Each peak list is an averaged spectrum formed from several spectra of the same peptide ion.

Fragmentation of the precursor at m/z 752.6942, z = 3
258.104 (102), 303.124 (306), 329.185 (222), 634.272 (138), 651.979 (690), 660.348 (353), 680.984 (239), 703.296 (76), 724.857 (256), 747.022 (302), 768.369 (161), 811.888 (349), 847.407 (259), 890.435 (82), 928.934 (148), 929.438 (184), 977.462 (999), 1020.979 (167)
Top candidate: GSASPYASSPSLGGFETPPHPGR [highly likely, 90%]
Modifications: none; Molecular formula: C99H146N28O33; Monoisotopic mass: 2255.0607 Da; Matched intensity: 78%; Backbone bonds with an ion: 10 of 22
What each peak is:
y3 +PGR 329.185
y6 +PPH 660.348
y8 +ET 890.435
y14++ 724.857
y15++ +S 768.369
y16++ +S 811.888
y17++ +A 847.407
y18++ +Y 928.934
y19++ +P 977.462
y20++ +S 1020.979
y20+++ 680.984
b4 303.124
b7 +PYA 634.272
b8-H2O 703.296
y18++ isotope 929.438

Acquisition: The material is from Zea mays. The peptide ions were fragmented by CID.